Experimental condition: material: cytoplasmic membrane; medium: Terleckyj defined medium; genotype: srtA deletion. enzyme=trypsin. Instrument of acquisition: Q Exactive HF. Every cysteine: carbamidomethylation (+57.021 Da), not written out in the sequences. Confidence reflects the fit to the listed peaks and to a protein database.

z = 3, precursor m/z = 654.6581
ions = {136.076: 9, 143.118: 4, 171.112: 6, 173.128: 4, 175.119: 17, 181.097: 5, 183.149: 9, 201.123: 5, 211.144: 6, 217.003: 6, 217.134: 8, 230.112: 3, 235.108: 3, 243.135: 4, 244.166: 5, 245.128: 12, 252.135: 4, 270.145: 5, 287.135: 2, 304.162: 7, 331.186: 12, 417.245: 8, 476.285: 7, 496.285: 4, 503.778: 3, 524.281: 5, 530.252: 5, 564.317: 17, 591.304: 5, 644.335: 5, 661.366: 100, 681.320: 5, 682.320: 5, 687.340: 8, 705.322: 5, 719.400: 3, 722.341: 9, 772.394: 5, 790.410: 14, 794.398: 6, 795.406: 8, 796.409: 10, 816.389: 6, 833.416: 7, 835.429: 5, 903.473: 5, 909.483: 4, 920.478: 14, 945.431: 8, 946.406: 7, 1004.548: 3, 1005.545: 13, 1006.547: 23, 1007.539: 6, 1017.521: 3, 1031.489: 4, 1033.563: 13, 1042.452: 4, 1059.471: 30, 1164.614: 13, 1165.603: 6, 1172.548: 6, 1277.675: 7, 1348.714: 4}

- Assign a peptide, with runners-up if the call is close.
  LSSVHYEENLEPFIER
Match confidence: 0.99
Next best: nothing close

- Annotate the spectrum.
  136.076 = Imm-Y; 173.128 = a2; 175.119 = y1; 201.123 = b2; 217.134 = internal PF-CO; 243.135 = internal LE; 245.128 = internal PF; 270.145 = b3-H2O; 287.135 = y2-NH3; 304.162 = y2; 331.186 = y5++; 417.245 = y3; 496.285 = a5; 524.281 = b5; 564.317 = y4; 644.335 = y5-NH3; 661.366 = y5; 687.340 = b6; 772.394 = y6-H2O; 790.410 = y6; 816.389 = b7; 945.431 = b8; 1017.521 = y8; 1042.452 = b9-NH3; 1059.471 = b9; 1172.548 = b10
Looks chimeric with: KYTQSNIPTAYALMLSNKDSITR (4+, m/z 654.59): 476.285 = y4; 719.400 = y6; 722.341 = b6; 835.429 = b7; 920.478 = y8; 1033.563 = y9